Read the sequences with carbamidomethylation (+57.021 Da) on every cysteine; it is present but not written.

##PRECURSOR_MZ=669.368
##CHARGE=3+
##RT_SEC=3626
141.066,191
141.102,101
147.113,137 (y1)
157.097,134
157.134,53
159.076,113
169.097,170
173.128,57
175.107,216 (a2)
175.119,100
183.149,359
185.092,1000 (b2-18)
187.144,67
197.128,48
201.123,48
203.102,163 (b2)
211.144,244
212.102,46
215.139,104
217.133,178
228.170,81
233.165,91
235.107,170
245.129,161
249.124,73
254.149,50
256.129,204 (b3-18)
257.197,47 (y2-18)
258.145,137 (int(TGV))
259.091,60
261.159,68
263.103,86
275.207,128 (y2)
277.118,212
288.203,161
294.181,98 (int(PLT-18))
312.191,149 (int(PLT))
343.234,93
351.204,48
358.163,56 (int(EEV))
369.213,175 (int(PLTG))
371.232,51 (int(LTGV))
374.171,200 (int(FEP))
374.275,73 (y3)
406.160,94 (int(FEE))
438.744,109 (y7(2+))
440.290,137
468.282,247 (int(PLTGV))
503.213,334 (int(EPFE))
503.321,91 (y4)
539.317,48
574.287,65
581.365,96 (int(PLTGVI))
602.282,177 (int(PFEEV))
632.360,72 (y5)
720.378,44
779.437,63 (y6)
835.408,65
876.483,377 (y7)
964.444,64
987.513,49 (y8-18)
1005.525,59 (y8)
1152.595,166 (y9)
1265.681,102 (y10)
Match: TTAPLTGVIFEPFEEVKK
Confidence in the match: 0.99
Molecular formula: C94H148N20O28; Monoisotopic mass: 2005.0772 Da; Share of listed intensity explained: 56%; Backbone bonds with an ion: 11 of 17; Measured neutral mass: 2005.082 Da; Order not shown by the fragments: A3-V8

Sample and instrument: Cleavage enzyme: trypsin. MS2 fragmentation method: HCD.